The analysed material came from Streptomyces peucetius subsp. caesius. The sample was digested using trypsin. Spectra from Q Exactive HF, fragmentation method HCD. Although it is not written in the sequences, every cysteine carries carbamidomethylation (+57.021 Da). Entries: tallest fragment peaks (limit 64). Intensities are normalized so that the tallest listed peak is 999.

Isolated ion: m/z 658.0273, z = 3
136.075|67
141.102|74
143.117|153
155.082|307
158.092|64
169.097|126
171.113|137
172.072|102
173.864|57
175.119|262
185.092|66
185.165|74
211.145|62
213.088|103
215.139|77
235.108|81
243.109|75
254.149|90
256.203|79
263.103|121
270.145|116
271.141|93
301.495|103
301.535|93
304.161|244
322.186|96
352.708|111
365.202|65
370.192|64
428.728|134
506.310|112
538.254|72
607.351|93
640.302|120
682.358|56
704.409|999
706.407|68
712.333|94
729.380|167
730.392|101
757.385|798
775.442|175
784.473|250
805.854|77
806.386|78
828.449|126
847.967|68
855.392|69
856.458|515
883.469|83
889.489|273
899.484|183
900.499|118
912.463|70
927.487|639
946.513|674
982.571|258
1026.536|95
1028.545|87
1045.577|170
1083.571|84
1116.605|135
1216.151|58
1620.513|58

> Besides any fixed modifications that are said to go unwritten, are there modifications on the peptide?
Nope.

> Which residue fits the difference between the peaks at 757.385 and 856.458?
A difference of 99.073 is observed; it matches valine (V), residue mass 99.068.

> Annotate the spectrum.
y1 175.119 | y2 322.186 | y4 506.310 | y5 607.351 | y6 704.409 | y6++ 352.708 | y7 775.442 | y8 889.489 | y9 946.513 | y10 1045.577 | y11 1116.605 | b7 757.385 | b8 856.458 | b8++ 428.728 | b9 927.487 | b11 1083.571 | b18++ 899.484 | y1-NH3 158.092 | y10-NH3 1028.545 | b6-H2O 640.302 | b7-H2O++ 370.192 | AP-CO internal 141.102 | VA-CO internal 143.117 | AP internal 169.097 | VA internal 171.113 | GN internal 172.072 | GNA internal 243.109 | APT internal 270.145 | VGN internal 271.141

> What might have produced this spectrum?
DRLEGSVVAVGNAPTALFR, 0.99

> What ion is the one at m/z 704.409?
Peak at m/z 704.409, assigned y6: the last 6 residues (PTALFR), charge 1+.

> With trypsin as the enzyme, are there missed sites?
Total missed: 1 (after R2).

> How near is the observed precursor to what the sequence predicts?
The m/z calculates to 658.0252, so the error is +3.2 ppm.